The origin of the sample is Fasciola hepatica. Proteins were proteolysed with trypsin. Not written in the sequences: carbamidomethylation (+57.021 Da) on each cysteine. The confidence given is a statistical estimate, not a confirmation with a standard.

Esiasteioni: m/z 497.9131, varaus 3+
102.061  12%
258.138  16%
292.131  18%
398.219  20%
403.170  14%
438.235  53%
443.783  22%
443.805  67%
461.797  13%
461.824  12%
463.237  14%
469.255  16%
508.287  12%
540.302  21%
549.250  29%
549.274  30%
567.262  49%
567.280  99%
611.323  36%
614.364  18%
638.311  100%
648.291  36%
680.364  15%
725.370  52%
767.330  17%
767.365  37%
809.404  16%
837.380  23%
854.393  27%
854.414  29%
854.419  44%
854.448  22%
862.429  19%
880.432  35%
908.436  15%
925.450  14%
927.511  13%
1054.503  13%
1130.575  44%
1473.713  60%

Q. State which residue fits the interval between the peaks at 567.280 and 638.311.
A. It works out to 71.031, which fits alanine (A) (residue mass 71.037).

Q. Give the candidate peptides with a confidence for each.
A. FIHAAANEAEYQK, confident

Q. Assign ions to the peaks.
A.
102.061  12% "?"
258.138  16% "?"
292.131  18% "internal YQ"
398.219  20% "b3"
403.170  14% "?"
438.235  53% "y3"
443.783  22% "?"
443.805  67% "?"
461.797  13% "?"
461.824  12% "?"
463.237  14% "b9²⁺"
469.255  16% "b4"
508.287  12% "?"
540.302  21% "b5"
549.250  29% "?"
549.274  30% "y4-H2O"
567.262  49% "?"
567.280  99% "y4"
611.323  36% "b6"
614.364  18% "?"
638.311  100% "y5"
648.291  36% "?"
680.364  15% "?"
725.370  52% "b7"
767.330  17% "?"
767.365  37% "y6"
809.404  16% "?"
837.380  23% "b8-NH3"
854.393  27% "?"
854.414  29% "b8"
854.419  44% "?"
854.448  22% "?"
862.429  19% "?"
880.432  35% "?"
908.436  15% "b9-NH3"
925.450  14% "b9"
927.511  13% "?"
1054.503  13% "b10"
1130.575  44% "?"
1473.713  60% "?"

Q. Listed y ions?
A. y3, y4, y5 and y6.